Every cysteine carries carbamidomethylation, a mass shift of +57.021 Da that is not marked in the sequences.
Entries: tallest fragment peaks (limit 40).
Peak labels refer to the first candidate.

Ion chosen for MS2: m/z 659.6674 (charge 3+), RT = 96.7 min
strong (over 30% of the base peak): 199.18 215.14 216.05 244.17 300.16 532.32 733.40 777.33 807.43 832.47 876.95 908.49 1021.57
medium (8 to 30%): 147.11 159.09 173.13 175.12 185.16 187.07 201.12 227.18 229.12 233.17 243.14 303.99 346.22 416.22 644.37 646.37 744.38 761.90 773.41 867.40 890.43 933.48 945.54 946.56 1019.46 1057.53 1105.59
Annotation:
175.12,y1
532.32,y4
646.37,y5
733.40,y6
832.47,y7
945.54,y8
1105.59,y9
Top hit: SDLSQNVQCIVSNPLFR
Conf.: good, 90%
Mass error: +0.9 ppm
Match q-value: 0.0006
Species: Bos taurus
Neutral mass: 1975.980 Da

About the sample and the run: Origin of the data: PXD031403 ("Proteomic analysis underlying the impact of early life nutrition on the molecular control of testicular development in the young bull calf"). Biological source: Bos taurus. Conditions of this sample: material: testes parenchyma. The peptides come from proteins digested with trypsin. The mass spectrometer used was Q Exactive, with HCD as the fragmentation method.